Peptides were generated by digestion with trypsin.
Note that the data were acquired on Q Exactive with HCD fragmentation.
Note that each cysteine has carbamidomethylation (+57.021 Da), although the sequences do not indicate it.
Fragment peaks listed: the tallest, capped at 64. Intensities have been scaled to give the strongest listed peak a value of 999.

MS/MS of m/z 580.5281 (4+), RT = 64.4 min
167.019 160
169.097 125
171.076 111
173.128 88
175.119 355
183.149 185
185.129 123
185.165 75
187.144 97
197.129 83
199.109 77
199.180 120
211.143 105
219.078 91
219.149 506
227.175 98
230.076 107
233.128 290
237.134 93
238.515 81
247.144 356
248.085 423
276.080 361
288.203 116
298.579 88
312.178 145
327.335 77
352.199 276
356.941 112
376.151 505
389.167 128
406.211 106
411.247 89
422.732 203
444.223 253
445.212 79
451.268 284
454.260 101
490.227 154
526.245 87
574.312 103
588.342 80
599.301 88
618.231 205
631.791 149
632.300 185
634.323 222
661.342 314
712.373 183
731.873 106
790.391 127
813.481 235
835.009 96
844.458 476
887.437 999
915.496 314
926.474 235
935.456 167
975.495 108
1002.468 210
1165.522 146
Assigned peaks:
y1+: 175.119
y2+: 312.178
y3+: 411.247
y4+: 574.312
y5+: 661.342
y6+: 790.391
y7+: 887.437
y7++: 444.223
y8+: 1002.468
y9+: 1165.522
y10++: 631.791
b3+: 352.199
b4+: 451.268
b6+: 712.373
b8+: 926.474
b2-H2O+: 197.129
a2+: 187.144
PYD internal: 376.151
Proposed peptides:
1. ITHVFNVDMPYDPESYVHR, 99%
Modifications: none; Formula: C105H151N27O31S; Calculated mass: 2318.0790 Da; Precursor error: +1.8 ppm; Explained intensity: 39%; Cleavages seen: 14 of 18; Neutral mass: 2318.083 Da